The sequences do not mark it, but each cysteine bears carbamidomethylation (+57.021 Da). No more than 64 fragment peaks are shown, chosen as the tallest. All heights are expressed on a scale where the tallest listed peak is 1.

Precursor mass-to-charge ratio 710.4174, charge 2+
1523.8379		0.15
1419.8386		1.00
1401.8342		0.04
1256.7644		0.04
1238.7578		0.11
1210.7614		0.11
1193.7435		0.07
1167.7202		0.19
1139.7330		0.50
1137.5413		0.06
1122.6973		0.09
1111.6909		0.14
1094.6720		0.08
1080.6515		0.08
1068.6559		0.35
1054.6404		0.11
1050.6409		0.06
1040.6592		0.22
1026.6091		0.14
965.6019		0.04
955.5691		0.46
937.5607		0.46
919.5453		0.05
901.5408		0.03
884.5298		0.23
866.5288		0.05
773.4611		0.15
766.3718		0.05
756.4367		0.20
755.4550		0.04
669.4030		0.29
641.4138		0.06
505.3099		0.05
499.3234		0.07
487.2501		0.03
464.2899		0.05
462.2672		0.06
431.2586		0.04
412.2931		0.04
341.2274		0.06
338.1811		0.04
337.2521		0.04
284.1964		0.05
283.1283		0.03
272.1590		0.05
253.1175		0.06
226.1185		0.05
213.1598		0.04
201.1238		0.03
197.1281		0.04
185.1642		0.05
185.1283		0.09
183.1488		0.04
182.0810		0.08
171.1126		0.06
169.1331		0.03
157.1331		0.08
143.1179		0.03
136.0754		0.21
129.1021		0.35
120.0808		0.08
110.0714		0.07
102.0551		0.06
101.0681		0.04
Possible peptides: {"AIRQSISKALVAY": "99%"}
Modified residues: none; Chemical formula: C64H110N18O18; Calculated mass: 1418.8245 Da; Precursor mass error: -3.0 ppm; Backbone bonds with an ion: 9 of 12; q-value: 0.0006; Species: Mus musculus; Neutral mass: 1418.820 Da; Order not fixed by the main ion series: A1-I2, Q4-I6
Fragment matches:
182.0810	y1
253.1175	y2
185.1283	b2
341.2274	b3
669.4030	b6
756.4367	b7
884.5298	b8
955.5691	b9
1068.6559	b10
1167.7202	b11
1238.7578	b12
937.5607	b9-H2O
1050.6409	b10-H2O
157.1331	a2
1040.6592	a10
1210.7614	a12
1419.8386	p
284.1964	internal ALV
412.2931	internal KALV
136.0754	imm Y

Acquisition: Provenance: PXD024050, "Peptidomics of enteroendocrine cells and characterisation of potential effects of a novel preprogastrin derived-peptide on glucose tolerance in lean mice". Sample species: Mus musculus. A protease was not used on the sample before the peptides were measured. Mass spectrometer used: Q Exactive.